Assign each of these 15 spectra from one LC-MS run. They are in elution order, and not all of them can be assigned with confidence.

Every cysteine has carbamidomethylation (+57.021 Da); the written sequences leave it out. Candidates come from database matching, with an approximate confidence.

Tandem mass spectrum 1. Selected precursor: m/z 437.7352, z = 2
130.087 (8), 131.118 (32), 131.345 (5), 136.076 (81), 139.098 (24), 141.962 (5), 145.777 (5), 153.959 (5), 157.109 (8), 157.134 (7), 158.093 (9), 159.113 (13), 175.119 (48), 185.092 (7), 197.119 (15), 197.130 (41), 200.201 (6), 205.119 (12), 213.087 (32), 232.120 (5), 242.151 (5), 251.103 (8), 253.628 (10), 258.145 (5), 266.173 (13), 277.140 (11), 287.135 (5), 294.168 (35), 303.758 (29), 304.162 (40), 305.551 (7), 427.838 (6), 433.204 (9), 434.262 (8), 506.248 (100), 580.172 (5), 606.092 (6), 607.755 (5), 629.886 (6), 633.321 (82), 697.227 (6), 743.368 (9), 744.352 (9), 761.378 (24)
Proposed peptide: IQSLEER - medium; LQSIEER - very low
Ions assigned under the best match:
130.087 8 none
131.118 32 none
131.345 5 none
136.076 81 none
139.098 24 none
141.962 5 none
145.777 5 none
153.959 5 none
157.109 8 y1-H2O
157.134 7 none
158.093 9 y1-NH3
159.113 13 none
175.119 48 y1
185.092 7 none
197.119 15 none
197.130 41 none
200.201 6 none
205.119 12 none
213.087 32 none
232.120 5 none
242.151 5 b2
251.103 8 none
253.628 10 none
258.145 5 none
266.173 13 none
277.140 11 none
287.135 5 y2-NH3
294.168 35 none
303.758 29 none
304.162 40 y2
305.551 7 none
427.838 6 none
433.204 9 y3
434.262 8 none
506.248 100 none
580.172 5 none
606.092 6 none
607.755 5 none
629.886 6 none
633.321 82 y5
697.227 6 none
743.368 9 y6-H2O
744.352 9 y6-NH3
761.378 24 y6

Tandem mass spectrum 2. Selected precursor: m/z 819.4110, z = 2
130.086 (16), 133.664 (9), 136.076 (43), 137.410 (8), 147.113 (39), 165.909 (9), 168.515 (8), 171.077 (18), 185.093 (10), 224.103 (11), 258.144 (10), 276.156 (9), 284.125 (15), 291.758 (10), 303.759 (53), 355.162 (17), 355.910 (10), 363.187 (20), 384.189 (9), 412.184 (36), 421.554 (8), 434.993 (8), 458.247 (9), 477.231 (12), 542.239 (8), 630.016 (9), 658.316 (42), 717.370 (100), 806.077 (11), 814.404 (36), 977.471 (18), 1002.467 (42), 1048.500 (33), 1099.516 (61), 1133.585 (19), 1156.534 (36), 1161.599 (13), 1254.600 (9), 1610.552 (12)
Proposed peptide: LRSEGDGVYALNSEK - high
Elemental formula: C69H112N20O26
Error: +1.1 ppm
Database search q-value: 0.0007
Ions assigned:
130.086 16 y1-NH3
133.664 9 none
136.076 43 Y immonium
137.410 8 none
147.113 39 y1
165.909 9 none
168.515 8 none
171.077 18 none
185.093 10 none
224.103 11 none
258.144 10 y2-H2O
276.156 9 y2
284.125 15 none
291.758 10 none
303.759 53 none
355.162 17 none
355.910 10 none
363.187 20 y3
384.189 9 none
412.184 36 none
421.554 8 none
434.993 8 none
458.247 9 none
477.231 12 y4
542.239 8 none
630.016 9 none
658.316 42 b6
717.370 100 none
806.077 11 none
814.404 36 b8
977.471 18 b9
1002.467 42 none
1048.500 33 b10
1099.516 61 none
1133.585 19 none
1156.534 36 none
1161.599 13 b11
1254.600 9 none
1610.552 12 none

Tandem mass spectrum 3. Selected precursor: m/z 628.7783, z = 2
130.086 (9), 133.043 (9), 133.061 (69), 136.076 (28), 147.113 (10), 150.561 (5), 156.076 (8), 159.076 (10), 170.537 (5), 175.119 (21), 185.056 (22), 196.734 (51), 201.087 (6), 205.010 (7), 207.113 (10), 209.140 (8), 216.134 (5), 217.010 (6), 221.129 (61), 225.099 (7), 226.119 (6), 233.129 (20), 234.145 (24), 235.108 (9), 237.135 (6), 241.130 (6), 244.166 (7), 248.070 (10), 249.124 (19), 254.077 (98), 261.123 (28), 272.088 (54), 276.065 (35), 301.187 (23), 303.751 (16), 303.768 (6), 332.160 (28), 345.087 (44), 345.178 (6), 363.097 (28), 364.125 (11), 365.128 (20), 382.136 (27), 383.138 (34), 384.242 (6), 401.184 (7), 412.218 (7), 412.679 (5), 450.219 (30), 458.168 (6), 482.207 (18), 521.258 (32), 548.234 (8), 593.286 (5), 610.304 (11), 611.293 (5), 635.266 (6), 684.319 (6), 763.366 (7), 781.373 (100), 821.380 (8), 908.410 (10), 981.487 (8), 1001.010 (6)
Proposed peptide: DCSLPYASESK - high
Elemental formula: C52H81N13O21S
Error: +2.4 ppm
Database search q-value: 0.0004
Ions assigned:
130.086 9 y1-NH3
133.043 9 C(cam) immonium
133.061 69 none
136.076 28 Y immonium
147.113 10 y1
150.561 5 none
156.076 8 none
159.076 10 none
170.537 5 none
175.119 21 none
185.056 22 none
196.734 51 none
201.087 6 none
205.010 7 none
207.113 10 none
209.140 8 none
216.134 5 y2-H2O
217.010 6 none
221.129 61 none
225.099 7 none
226.119 6 none
233.129 20 none
234.145 24 y2
235.108 9 none
237.135 6 none
241.130 6 none
244.166 7 none
248.070 10 a2
249.124 19 none
254.077 98 none
261.123 28 none
272.088 54 none
276.065 35 b2
301.187 23 none
303.751 16 none
303.768 6 none
332.160 28 internal PYA
345.087 44 b3-H2O
345.178 6 y3-H2O
363.097 28 b3
364.125 11 none
365.128 20 none
382.136 27 none
383.138 34 none
384.242 6 none
401.184 7 none
412.218 7 none
412.679 5 none
450.219 30 y4
458.168 6 b4-H2O
482.207 18 none
521.258 32 y5
548.234 8 internal PYASE
593.286 5 none
610.304 11 none
611.293 5 none
635.266 6 internal PYASES
684.319 6 y6
763.366 7 y7-H2O
781.373 100 y7
821.380 8 none
908.410 10 none
981.487 8 y9
1001.010 6 none

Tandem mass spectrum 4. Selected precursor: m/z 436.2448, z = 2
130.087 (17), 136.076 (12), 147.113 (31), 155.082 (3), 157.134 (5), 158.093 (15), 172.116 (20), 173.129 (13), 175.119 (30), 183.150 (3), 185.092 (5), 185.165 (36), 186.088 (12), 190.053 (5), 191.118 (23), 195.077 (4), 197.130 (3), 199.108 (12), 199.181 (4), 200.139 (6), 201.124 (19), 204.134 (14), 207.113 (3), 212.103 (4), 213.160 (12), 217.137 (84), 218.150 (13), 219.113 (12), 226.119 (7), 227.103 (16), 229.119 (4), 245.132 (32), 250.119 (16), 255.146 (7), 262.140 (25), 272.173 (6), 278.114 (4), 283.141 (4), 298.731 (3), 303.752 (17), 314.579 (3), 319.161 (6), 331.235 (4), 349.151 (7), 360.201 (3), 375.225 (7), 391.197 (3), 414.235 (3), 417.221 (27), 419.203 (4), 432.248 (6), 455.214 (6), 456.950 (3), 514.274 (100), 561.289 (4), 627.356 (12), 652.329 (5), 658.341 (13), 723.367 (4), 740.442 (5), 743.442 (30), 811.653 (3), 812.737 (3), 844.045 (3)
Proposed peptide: MLLPGGAGR - high
Elemental formula: C37H66N12O10S
Error: +0.6 ppm
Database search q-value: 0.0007
Ions assigned:
130.087 17 none
136.076 12 none
147.113 31 none
155.082 3 none
157.134 5 none
158.093 15 y1-NH3
172.116 20 none
173.129 13 none
175.119 30 y1
183.150 3 none
185.092 5 none
185.165 36 none
186.088 12 internal GGA
190.053 5 none
191.118 23 none
195.077 4 none
197.130 3 none
199.108 12 none
199.181 4 none
200.139 6 none
201.124 19 none
204.134 14 none
207.113 3 none
212.103 4 internal PGG
213.160 12 none
217.137 84 a2
218.150 13 none
219.113 12 none
226.119 7 none
227.103 16 none
229.119 4 none
245.132 32 b2
250.119 16 none
255.146 7 none
262.140 25 none
272.173 6 none
278.114 4 none
283.141 4 internal PGGA
298.731 3 none
303.752 17 none
314.579 3 none
319.161 6 none
331.235 4 none
349.151 7 none
360.201 3 y4
375.225 7 none
391.197 3 none
414.235 3 none
417.221 27 y5
419.203 4 none
432.248 6 none
455.214 6 none
456.950 3 none
514.274 100 y6
561.289 4 none
627.356 12 y7
652.329 5 none
658.341 13 none
723.367 4 none
740.442 5 y8
743.442 30 none
811.653 3 none
812.737 3 none
844.045 3 none

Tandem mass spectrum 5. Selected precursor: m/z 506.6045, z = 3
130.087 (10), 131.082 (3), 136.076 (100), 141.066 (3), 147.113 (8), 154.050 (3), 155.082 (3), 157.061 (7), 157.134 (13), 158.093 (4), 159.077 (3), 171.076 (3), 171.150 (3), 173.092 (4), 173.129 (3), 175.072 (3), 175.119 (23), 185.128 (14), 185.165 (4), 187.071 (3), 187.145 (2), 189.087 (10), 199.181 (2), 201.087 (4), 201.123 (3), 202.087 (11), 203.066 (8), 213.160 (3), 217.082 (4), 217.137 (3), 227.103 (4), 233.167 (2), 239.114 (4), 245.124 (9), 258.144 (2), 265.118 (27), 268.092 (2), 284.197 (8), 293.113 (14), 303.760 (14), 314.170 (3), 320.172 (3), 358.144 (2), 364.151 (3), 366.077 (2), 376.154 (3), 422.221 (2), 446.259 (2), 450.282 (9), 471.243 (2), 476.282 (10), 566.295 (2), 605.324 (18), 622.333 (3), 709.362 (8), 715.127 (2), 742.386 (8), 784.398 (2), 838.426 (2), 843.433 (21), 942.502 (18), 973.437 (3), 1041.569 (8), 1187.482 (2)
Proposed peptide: YEALVVTHESTIR - high
Elemental formula: C67H108N18O22
Error: +2.0 ppm
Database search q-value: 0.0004
Ions assigned:
130.087 10 none
131.082 3 none
136.076 100 Y immonium
141.066 3 none
147.113 8 none
154.050 3 none
155.082 3 none
157.061 7 none
157.134 13 internal AL-CO
158.093 4 y1-NH3
159.077 3 none
171.076 3 internal ST-H2O
171.150 3 none
173.092 4 internal EA-CO
173.129 3 internal VT-CO
175.072 3 none
175.119 23 y1
185.128 14 internal AL
185.165 4 internal LV-CO
187.071 3 none
187.145 2 none
189.087 10 internal ST
199.181 2 none
201.087 4 internal EA
201.123 3 internal VT
202.087 11 none
203.066 8 none
213.160 3 internal LV
217.082 4 internal ES
217.137 3 none
227.103 4 none
233.167 2 none
239.114 4 internal TH
245.124 9 none
258.144 2 none
265.118 27 a2
268.092 2 none
284.197 8 internal ALV
293.113 14 b2
303.760 14 none
314.170 3 internal EAL
320.172 3 none
358.144 2 none
364.151 3 b3
366.077 2 none
376.154 3 none
422.221 2 y7^2
446.259 2 none
450.282 9 none
471.243 2 none
476.282 10 y4
566.295 2 none
605.324 18 y5
622.333 3 none
709.362 8 none
715.127 2 none
742.386 8 y6
784.398 2 none
838.426 2 none
843.433 21 y7
942.502 18 y8
973.437 3 none
1041.569 8 y9
1187.482 2 none

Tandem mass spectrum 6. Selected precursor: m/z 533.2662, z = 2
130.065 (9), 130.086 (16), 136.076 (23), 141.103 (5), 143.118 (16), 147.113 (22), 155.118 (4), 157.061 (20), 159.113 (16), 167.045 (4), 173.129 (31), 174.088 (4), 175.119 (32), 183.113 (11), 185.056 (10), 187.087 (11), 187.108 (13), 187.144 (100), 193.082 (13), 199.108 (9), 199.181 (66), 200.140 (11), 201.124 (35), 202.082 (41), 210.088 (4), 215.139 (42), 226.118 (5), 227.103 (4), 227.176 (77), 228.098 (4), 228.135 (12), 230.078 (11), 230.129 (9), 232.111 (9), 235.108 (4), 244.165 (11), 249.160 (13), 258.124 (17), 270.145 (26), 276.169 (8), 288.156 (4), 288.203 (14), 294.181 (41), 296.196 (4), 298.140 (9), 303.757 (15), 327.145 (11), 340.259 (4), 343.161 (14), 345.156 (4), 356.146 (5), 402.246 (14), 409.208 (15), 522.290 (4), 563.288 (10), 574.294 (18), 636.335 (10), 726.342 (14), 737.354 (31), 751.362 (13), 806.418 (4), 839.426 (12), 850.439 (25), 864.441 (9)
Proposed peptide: SNLDNIDFK - high
Elemental formula: C46H72N12O17
Error: +3.8 ppm
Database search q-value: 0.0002
Ions assigned:
130.065 9 none
130.086 16 y1-NH3
136.076 23 none
141.103 5 none
143.118 16 none
147.113 22 y1
155.118 4 none
157.061 20 none
159.113 16 none
167.045 4 none
173.129 31 none
174.088 4 a2
175.119 32 none
183.113 11 none
185.056 10 b2-NH3
187.087 11 none
187.108 13 none
187.144 100 none
193.082 13 none
199.108 9 none
199.181 66 none
200.140 11 none
201.124 35 none
202.082 41 b2
210.088 4 none
215.139 42 none
226.118 5 none
227.103 4 none
227.176 77 none
228.098 4 none
228.135 12 none
230.078 11 none
230.129 9 none
232.111 9 none
235.108 4 none
244.165 11 none
249.160 13 none
258.124 17 none
270.145 26 none
276.169 8 y2-H2O
288.156 4 none
288.203 14 none
294.181 41 y2
296.196 4 none
298.140 9 b3-NH3
303.757 15 none
327.145 11 none
340.259 4 none
343.161 14 none
345.156 4 none
356.146 5 none
402.246 14 none
409.208 15 y3
522.290 4 y4
563.288 10 none
574.294 18 none
636.335 10 y5
726.342 14 none
737.354 31 none
751.362 13 y6
806.418 4 none
839.426 12 none
850.439 25 none
864.441 9 y7

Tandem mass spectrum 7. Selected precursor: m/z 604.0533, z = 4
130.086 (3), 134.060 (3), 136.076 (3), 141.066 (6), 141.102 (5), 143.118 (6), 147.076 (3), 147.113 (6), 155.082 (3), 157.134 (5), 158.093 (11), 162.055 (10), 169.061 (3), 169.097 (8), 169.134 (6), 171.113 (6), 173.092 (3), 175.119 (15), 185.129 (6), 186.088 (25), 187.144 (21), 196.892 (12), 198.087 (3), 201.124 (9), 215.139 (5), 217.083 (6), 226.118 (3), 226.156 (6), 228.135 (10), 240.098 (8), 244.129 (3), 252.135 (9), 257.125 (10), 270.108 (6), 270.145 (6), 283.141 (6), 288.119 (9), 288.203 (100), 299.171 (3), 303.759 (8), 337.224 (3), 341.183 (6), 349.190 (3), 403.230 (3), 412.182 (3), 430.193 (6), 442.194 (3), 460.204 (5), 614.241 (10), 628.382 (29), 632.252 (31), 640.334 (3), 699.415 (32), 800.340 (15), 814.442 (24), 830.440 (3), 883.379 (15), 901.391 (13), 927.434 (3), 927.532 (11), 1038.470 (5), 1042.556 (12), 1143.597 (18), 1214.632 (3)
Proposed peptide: GDKESDPATINAATDLDAPKDLR - high
Elemental formula: C100H165N29O40
Error: +3.0 ppm
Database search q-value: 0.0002
Ions assigned:
130.086 3 none
134.060 3 none
136.076 3 none
141.066 6 none
141.102 5 internal PA-CO
143.118 6 none
147.076 3 none
147.113 6 none
155.082 3 internal AT-H2O
157.134 5 none
158.093 11 y1-NH3
162.055 10 none
169.061 3 none
169.097 8 internal PA
169.134 6 none
171.113 6 none
173.092 3 internal AT
175.119 15 y1
185.129 6 none
186.088 25 internal NA
187.144 21 internal TI-CO
196.892 12 none
198.087 3 none
201.124 9 none
215.139 5 internal TI
217.083 6 internal ES
226.118 3 none
226.156 6 internal PK
228.135 10 internal IN
240.098 8 none
244.129 3 internal DK
252.135 9 internal PAT-H2O
257.125 10 internal NAA
270.108 6 internal ATD-H2O
270.145 6 internal PAT
283.141 6 b3-H2O
288.119 9 internal ATD
288.203 100 y2
299.171 3 internal INA
303.759 8 none
337.224 3 none
341.183 6 internal PKD
349.190 3 none
403.230 3 y3
412.182 3 b4-H2O
430.193 6 b4
442.194 3 b9-H2O^2
460.204 5 internal DKES
614.241 10 b6-H2O
628.382 29 y5
632.252 31 b6
640.334 3 none
699.415 32 y6
800.340 15 b8
814.442 24 y7
830.440 3 none
883.379 15 b9-H2O
901.391 13 b9
927.434 3 none
927.532 11 y8
1038.470 5 none
1042.556 12 y9
1143.597 18 y10
1214.632 3 y11

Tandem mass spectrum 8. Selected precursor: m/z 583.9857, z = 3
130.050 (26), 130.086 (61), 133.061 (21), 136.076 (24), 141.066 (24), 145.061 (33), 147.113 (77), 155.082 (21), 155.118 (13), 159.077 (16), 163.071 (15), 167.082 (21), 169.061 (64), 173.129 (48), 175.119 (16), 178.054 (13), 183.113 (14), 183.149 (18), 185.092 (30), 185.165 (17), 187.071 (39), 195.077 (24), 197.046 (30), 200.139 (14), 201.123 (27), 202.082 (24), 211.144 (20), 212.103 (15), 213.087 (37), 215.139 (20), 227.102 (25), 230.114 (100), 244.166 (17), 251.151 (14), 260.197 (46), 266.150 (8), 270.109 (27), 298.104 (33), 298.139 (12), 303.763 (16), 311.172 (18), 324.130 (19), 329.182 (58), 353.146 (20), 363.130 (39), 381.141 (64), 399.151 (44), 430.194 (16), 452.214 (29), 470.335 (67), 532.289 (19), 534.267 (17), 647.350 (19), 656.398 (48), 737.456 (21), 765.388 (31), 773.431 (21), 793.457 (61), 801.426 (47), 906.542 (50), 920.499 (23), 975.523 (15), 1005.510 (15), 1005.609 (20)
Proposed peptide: EGETVTQVIHGEPIIK - high
Elemental formula: C77H128N20O26
Error: +2.5 ppm
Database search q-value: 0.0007
Ions assigned:
130.050 26 none
130.086 61 y1-NH3
133.061 21 none
136.076 24 none
141.066 24 none
145.061 33 none
147.113 77 y1
155.082 21 none
155.118 13 none
159.077 16 a2
163.071 15 none
167.082 21 none
169.061 64 b2-H2O
173.129 48 none
175.119 16 none
178.054 13 none
183.113 14 none
183.149 18 none
185.092 30 none
185.165 17 none
187.071 39 b2
195.077 24 none
197.046 30 none
200.139 14 none
201.123 27 none
202.082 24 none
211.144 20 none
212.103 15 none
213.087 37 none
215.139 20 none
227.102 25 none
230.114 100 none
244.166 17 none
251.151 14 none
260.197 46 y2
266.150 8 none
270.109 27 none
298.104 33 b3-H2O
298.139 12 none
303.763 16 none
311.172 18 internal VTQ-H2O
324.130 19 internal HGE
329.182 58 internal VTQ
353.146 20 none
363.130 39 none
381.141 64 none
399.151 44 b4-H2O
430.194 16 none
452.214 29 none
470.335 67 y4
532.289 19 none
534.267 17 none
647.350 19 none
656.398 48 y6
737.456 21 none
765.388 31 none
773.431 21 y14-H2O^2
793.457 61 y7
801.426 47 none
906.542 50 y8
920.499 23 none
975.523 15 none
1005.510 15 none
1005.609 20 y9

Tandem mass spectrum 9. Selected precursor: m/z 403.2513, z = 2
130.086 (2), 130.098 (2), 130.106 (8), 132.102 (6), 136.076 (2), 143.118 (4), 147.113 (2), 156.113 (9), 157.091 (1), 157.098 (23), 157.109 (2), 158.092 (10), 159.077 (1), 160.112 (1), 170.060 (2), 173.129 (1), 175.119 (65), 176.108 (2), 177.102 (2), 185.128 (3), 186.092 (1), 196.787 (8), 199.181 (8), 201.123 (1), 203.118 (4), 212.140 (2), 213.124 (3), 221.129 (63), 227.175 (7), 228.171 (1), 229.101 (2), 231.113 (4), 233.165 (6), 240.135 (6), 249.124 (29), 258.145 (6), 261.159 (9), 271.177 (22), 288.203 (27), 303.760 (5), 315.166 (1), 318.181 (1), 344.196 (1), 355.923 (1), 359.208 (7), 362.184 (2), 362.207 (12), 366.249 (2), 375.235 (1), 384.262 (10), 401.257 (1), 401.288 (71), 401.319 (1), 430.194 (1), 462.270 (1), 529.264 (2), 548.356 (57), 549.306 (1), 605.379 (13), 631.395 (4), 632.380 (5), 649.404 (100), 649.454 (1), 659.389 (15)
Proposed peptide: GVTFLLR - high
Elemental formula: C38H64N10O9
Error: +2.8 ppm
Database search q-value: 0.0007
Ions assigned:
130.086 2 none
130.098 2 none
130.106 8 none
132.102 6 none
136.076 2 none
143.118 4 none
147.113 2 none
156.113 9 none
157.091 1 none
157.098 23 b2
157.109 2 y1-H2O
158.092 10 y1-NH3
159.077 1 none
160.112 1 none
170.060 2 none
173.129 1 internal VT-CO
175.119 65 y1
176.108 2 none
177.102 2 none
185.128 3 none
186.092 1 none
196.787 8 none
199.181 8 internal LL-CO
201.123 1 internal VT
203.118 4 none
212.140 2 none
213.124 3 none
221.129 63 internal TF-CO
227.175 7 internal LL
228.171 1 none
229.101 2 none
231.113 4 internal TF-H2O
233.165 6 internal FL-CO
240.135 6 b3-H2O
249.124 29 internal TF
258.145 6 b3
261.159 9 internal FL
271.177 22 y2-NH3
288.203 27 y2
303.760 5 none
315.166 1 none
318.181 1 none
344.196 1 internal TFL-H2O
355.923 1 none
359.208 7 none
362.184 2 none
362.207 12 internal TFL
366.249 2 none
375.235 1 none
384.262 10 y3-NH3
401.257 1 none
401.288 71 y3
401.319 1 none
430.194 1 none
462.270 1 none
529.264 2 none
548.356 57 y4
549.306 1 none
605.379 13 none
631.395 4 y5-H2O
632.380 5 y5-NH3
649.404 100 y5
649.454 1 none
659.389 15 none

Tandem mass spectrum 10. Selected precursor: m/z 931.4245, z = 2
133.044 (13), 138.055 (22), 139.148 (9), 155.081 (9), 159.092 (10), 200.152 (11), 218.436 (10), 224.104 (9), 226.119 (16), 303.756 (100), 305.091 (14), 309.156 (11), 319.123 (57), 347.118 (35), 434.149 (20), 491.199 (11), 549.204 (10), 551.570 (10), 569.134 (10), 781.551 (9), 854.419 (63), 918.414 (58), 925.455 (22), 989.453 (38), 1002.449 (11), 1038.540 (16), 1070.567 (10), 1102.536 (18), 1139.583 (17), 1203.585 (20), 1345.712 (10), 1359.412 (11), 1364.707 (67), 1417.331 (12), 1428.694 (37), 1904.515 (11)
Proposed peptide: CWSPGATIAPEM[Oxidation]CPIR - fairly high
Elemental formula: C79H124N22O24S3
Error: +1.3 ppm
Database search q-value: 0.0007
Ions assigned:
133.044 13 a1
138.055 22 none
139.148 9 none
155.081 9 none
159.092 10 W immonium
200.152 11 none
218.436 10 none
224.104 9 none
226.119 16 internal PGA
303.756 100 none
305.091 14 none
309.156 11 none
319.123 57 a2
347.118 35 b2
434.149 20 b3
491.199 11 none
549.204 10 none
551.570 10 none
569.134 10 none
781.551 9 none
854.419 63 y7-CH4SO
918.414 58 y7
925.455 22 y8-CH4SO
989.453 38 y8
1002.449 11 none
1038.540 16 y9-CH4SO
1070.567 10 none
1102.536 18 y9
1139.583 17 y10-CH4SO
1203.585 20 y10
1345.712 10 none
1359.412 11 none
1364.707 67 none
1417.331 12 none
1428.694 37 y13
1904.515 11 none

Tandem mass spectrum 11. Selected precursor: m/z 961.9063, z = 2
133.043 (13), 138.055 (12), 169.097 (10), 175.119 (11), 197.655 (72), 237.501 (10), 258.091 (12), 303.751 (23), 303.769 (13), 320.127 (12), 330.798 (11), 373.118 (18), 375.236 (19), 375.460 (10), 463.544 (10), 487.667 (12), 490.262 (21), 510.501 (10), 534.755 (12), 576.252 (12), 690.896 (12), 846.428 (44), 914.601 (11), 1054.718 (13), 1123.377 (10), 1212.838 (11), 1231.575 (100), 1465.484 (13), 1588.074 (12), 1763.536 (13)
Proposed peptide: FDGPCDPCQGALDDLSR - fairly high
Elemental formula: C78H119N23O30S2
Error: +2.4 ppm
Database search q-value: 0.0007
Ions assigned:
133.043 13 C(cam) immonium
138.055 12 none
169.097 10 none
175.119 11 y1
197.655 72 none
237.501 10 none
258.091 12 none
303.751 23 none
303.769 13 none
320.127 12 b3
330.798 11 none
373.118 18 internal PCD
375.236 19 y3
375.460 10 none
463.544 10 none
487.667 12 none
490.262 21 y4
510.501 10 none
534.755 12 none
576.252 12 none
690.896 12 none
846.428 44 y8
914.601 11 none
1054.718 13 none
1123.377 10 none
1212.838 11 none
1231.575 100 y11
1465.484 13 none
1588.074 12 none
1763.536 13 none

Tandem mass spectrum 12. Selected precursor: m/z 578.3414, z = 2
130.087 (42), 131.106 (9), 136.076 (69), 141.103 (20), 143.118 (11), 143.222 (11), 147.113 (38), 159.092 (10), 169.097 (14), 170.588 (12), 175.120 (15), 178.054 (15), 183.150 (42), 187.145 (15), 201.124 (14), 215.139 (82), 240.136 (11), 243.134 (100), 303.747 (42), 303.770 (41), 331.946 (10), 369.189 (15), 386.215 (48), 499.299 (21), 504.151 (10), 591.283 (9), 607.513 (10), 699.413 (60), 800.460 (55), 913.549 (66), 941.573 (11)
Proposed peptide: IEITSLLPNR - high
Elemental formula: C51H90N14O16
Error: +2.0 ppm
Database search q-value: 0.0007
Ions assigned:
130.087 42 none
131.106 9 none
136.076 69 none
141.103 20 none
143.118 11 none
143.222 11 none
147.113 38 none
159.092 10 none
169.097 14 none
170.588 12 none
175.120 15 y1
178.054 15 none
183.150 42 none
187.145 15 none
201.124 14 internal SL
215.139 82 a2
240.136 11 none
243.134 100 b2
303.747 42 none
303.770 41 none
331.946 10 none
369.189 15 y3-NH3
386.215 48 y3
499.299 21 y4
504.151 10 none
591.283 9 none
607.513 10 none
699.413 60 y6
800.460 55 y7
913.549 66 y8
941.573 11 none

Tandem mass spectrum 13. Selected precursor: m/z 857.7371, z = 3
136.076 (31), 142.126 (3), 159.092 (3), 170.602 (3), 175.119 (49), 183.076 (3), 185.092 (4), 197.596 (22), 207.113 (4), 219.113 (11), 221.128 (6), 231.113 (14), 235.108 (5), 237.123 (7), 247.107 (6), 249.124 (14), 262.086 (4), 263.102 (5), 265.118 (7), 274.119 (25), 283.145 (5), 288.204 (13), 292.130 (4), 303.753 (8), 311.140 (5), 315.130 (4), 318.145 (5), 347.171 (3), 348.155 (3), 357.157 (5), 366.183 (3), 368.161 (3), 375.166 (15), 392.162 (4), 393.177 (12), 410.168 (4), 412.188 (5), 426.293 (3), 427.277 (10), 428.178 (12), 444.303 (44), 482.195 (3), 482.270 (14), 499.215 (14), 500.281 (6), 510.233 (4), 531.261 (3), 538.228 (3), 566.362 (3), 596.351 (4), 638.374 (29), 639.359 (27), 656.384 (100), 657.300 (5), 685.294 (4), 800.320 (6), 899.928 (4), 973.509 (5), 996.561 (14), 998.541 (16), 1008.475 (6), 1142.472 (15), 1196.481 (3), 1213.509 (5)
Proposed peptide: GSFTYFAPSNEAWDNLDPDIRR - fairly high
Elemental formula: C115H163N31O37
Error: +2.7 ppm
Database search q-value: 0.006
Ions assigned:
136.076 31 Y immonium
142.126 3 none
159.092 3 W immonium
170.602 3 none
175.119 49 y1
183.076 3 none
185.092 4 internal PS
197.596 22 none
207.113 4 internal SF-CO
219.113 11 internal FA
221.128 6 internal FT-CO
231.113 14 internal FT-H2O
235.108 5 internal SF
237.123 7 internal TY-CO
247.107 6 internal TY-H2O
249.124 14 internal FT
262.086 4 none
263.102 5 none
265.118 7 internal TY
274.119 25 b3-H2O
283.145 5 internal YF-CO
288.204 13 none
292.130 4 b3
303.753 8 none
311.140 5 internal YF
315.130 4 internal NEA
318.145 5 none
347.171 3 none
348.155 3 none
357.157 5 none
366.183 3 none
368.161 3 none
375.166 15 b4-H2O
392.162 4 none
393.177 12 b4
410.168 4 none
412.188 5 internal FTY
426.293 3 y3-H2O
427.277 10 y3-NH3
428.178 12 internal PSNE
444.303 44 y3
482.195 3 none
482.270 14 internal PDIR
499.215 14 internal PSNEA
500.281 6 none
510.233 4 none
531.261 3 none
538.228 3 b5-H2O
566.362 3 none
596.351 4 none
638.374 29 y5-H2O
639.359 27 y5-NH3
656.384 100 y5
657.300 5 none
685.294 4 b6-H2O
800.320 6 none
899.928 4 none
973.509 5 none
996.561 14 none
998.541 16 y8
1008.475 6 y17^2
1142.472 15 none
1196.481 3 none
1213.509 5 none

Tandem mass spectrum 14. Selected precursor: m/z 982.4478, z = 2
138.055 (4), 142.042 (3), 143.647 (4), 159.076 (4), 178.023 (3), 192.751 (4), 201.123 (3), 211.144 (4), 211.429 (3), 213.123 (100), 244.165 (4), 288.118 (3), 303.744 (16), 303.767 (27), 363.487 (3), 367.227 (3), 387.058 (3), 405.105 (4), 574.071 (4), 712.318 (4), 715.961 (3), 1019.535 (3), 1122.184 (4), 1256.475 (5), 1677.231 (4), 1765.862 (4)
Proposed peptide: SAECPGPAQEDNPWVLPP - low
Ions assigned:
138.055 4 none
142.042 3 none
143.647 4 none
159.076 4 b2
178.023 3 none
192.751 4 none
201.123 3 none
211.144 4 internal LP
211.429 3 none
213.123 100 y2
244.165 4 none
288.118 3 b3
303.744 16 none
303.767 27 none
363.487 3 none
367.227 3 none
387.058 3 none
405.105 4 none
574.071 4 none
712.318 4 none
715.961 3 none
1019.535 3 none
1122.184 4 none
1256.475 5 b12
1677.231 4 none
1765.862 4 none

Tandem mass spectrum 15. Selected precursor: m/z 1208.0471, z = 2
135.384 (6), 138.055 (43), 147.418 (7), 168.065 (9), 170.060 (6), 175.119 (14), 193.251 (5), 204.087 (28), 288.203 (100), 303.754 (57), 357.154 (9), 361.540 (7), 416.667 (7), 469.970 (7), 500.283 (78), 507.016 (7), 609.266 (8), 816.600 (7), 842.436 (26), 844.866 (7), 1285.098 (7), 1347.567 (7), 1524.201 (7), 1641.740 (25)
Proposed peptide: GSFTYFAPSNEAWDNLDPDIR - fairly high
Elemental formula: C109H151N27O36
Error: -0.8 ppm
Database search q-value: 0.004
Ions assigned:
135.384 6 none
138.055 43 none
147.418 7 none
168.065 9 none
170.060 6 none
175.119 14 y1
193.251 5 none
204.087 28 none
288.203 100 y2
303.754 57 none
357.154 9 none
361.540 7 none
416.667 7 none
469.970 7 none
500.283 78 y4
507.016 7 none
609.266 8 none
816.600 7 none
842.436 26 y7
844.866 7 none
1285.098 7 none
1347.567 7 none
1524.201 7 none
1641.740 25 y14

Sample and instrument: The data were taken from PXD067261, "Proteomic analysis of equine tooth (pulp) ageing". organism=Equus caballus. Label-free proteomics of horse cheek tooth dental pulp to characterise protein changes with ageing and dental disease. Teeth came from mature adult, old healthy and diseased (apical infection) horses, with old healthy teeth as age-matched controls for disease. nanoLC C18 90-min gradient, Q Exactive HF data-dependent top-16 HCD, label-free quantification. Conditions of this sample: material: dental pulp of cheek tooth; extract: guanidine hydrochloride extract. Protease: trypsin. The measurements were made on Q Exactive HF.